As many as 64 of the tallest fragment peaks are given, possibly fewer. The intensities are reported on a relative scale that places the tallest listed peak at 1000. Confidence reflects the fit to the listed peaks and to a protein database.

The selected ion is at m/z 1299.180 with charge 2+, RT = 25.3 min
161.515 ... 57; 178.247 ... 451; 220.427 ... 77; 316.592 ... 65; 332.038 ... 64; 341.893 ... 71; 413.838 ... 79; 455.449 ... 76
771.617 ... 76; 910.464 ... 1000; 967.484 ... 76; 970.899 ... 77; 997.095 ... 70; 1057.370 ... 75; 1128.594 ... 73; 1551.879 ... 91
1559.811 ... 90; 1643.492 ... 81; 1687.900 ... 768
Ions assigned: 1687.90 = y17 | 910.46 = b13 | 967.48 = b14 +G
Assignment: GAGIAGAAGGAVGGFAGGHGKQVLHSAGHK
Confidence in the match: low
Runners-up: none found
Neutral mass: 2596.345 Da

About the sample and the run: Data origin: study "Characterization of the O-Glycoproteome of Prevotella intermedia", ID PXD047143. In terms of species, the sample is from Prevotella intermedia ATCC 25611 = DSM 20706. Recorded for this sample: strain: ATCC 25611. The enzyme used for digestion was trypsin. The measurements were made on Orbitrap Fusion Lumos.